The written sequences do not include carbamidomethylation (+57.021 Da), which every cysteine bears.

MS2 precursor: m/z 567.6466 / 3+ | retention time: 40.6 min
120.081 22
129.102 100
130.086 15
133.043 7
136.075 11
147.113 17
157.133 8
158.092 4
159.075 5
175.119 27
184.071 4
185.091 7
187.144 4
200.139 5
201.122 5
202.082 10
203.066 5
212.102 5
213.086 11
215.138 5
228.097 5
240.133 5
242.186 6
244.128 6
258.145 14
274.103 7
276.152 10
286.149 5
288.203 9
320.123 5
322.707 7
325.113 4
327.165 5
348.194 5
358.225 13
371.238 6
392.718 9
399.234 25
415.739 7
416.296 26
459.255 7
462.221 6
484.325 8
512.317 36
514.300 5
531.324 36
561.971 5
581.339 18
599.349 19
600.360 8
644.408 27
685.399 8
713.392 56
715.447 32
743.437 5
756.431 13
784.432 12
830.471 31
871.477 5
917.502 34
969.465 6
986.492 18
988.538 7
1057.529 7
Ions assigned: b6 = 713.392; y4 = 531.324; b4 = 512.317; y8 = 917.502; y6 = 715.447; y7 = 830.471; y1 = 175.119; y5 = 644.408; y3 = 416.296; b3 = 399.234; b5 = 599.349; b9 = 986.492; b5-H2O = 581.339; y6++ = 358.225; a7 = 756.431; b7 = 784.432; int. SN = 202.082; b7++ = 392.718; y2 = 288.203; a4 = 484.325; a6 = 685.399; y8++ = 459.255; y9 = 988.538; y5++ = 322.707; y7++ = 415.739; b10 = 1057.529; int. ASD = 274.103; b9-NH3 = 969.465; int. KI = 242.186; int. DK = 244.128; a3 = 371.238; int. SD = 203.066; int. AS = 159.075; b2 = 286.149; b6-H2O++ = 348.194; int. IS = 201.122; y3-NH3++ = 200.139; y4-NH3 = 514.300; precursor-NH3+++ = 561.971; int. SN-H2O = 184.071; y1-NH3 = 158.092
Possible peptides:
1. RELISNASDALDKIR, 99%
Mods: none
Elemental formula: C71H125N23O25
Theoretical neutral mass: 1699.9217 Da
Mass error: -2.2 ppm
Share of listed intensity explained: 67%
Backbone bonds with an ion: 13 of 14
Residues the ladder does not order: R1-E2

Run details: Material from Homo sapiens was analysed. Recorded for this sample: clinical group: rheumatoid arthritis; material: CD4+ T cells; method: LC-MS/MS Q Exactive. Fragmentation | HCD.